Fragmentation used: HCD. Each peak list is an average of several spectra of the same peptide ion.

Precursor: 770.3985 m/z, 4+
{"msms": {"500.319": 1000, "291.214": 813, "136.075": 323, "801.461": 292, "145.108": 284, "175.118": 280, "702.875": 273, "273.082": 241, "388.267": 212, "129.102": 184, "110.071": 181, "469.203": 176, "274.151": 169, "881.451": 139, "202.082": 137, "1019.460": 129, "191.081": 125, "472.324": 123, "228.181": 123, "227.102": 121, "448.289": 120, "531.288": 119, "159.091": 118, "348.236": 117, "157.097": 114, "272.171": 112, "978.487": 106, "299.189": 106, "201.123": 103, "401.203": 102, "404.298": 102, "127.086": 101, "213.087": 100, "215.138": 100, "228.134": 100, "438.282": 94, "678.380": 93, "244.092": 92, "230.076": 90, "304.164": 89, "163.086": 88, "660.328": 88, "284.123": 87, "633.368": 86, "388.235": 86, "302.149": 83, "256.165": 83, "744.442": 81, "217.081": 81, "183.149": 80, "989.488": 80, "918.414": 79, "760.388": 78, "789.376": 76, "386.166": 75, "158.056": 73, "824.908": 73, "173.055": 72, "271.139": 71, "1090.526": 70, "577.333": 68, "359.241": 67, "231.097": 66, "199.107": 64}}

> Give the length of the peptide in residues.
24 amino acid residues.

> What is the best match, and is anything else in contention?
1. [iTRAQ4plex]-EILPFGVSNSELEDK[iTRAQ4plex]LTEEELNER - near certain, 99%

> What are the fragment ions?
145.108 intact tag, 175.118 y1, 274.151 b1, 302.149 int(PFG), 304.164 y2, 359.241 a2, 472.324 a3, 500.319 b3, 531.288 y4, 660.328 y5, 702.875 y10++, 744.442 b5, 760.388 y11++, 789.376 y6, 801.461 b6, 824.908 y12++, 881.451 y13++, 918.414 y7, 989.488 y15++, 1019.460 y8

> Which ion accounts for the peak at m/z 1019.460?
The annotation at m/z 1019.460 is y8, which stands for the last 8 residues (TEEELNER), charge 1+.

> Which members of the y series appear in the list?
y1, y2, y4, y5, y6, y7, y8, y10, y11, y12, y13 and y15.

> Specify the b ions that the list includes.
b1, b3, b5 and b6.